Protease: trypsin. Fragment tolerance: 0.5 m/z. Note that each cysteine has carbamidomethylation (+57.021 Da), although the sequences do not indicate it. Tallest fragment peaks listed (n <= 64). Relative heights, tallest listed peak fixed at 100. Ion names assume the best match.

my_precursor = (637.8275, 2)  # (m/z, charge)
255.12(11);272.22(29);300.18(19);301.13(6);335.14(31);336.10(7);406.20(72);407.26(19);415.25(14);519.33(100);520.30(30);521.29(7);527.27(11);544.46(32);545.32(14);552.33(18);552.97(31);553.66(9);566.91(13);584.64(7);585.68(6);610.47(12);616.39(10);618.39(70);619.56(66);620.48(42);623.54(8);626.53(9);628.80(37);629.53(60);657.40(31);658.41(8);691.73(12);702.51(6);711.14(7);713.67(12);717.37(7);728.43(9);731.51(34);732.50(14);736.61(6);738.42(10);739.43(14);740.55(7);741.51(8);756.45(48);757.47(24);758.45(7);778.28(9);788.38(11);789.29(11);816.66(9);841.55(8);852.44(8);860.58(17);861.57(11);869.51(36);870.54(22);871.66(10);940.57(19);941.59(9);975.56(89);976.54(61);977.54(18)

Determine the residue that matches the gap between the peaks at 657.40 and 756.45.
Subtraction gives 99.05, which matches the residue mass of valine (V) (99.07).

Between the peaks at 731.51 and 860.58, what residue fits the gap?
The separation is 129.07, consistent with glutamate (E) at residue mass 129.04.

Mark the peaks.
335.14 [y2 +CR], 406.20 [y3 +A], 519.33 [y4 +L], 618.39 [y5 +V], 731.51 [y6 +L], 860.58 [y7 +E], 975.56 [y8 +D], 300.18 [b2 +WL], 415.25 [b3 +D], 657.40 [b5 +EL], 756.45 [b6 +V], 869.51 [b7 +L], 940.57 [b8 +A], 738.42 [b6-H2O], 272.22 [a2], 728.43 [a6], 841.55 [a7], 628.80 [precursor-H2O^2], 407.26 [y3 iso1], 520.30 [y4 iso1], 658.41 [b5 iso1], 732.50 [y6 iso1], 757.47 [b6 iso1], 861.57 [y7 iso1], 870.54 [b7 iso1], 941.59 [b8 iso1], 976.54 [y8 iso1]

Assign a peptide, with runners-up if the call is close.
WLDELVLACR
Match confidence: 99%
Other possibilities: none

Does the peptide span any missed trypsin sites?
The peptide contains none.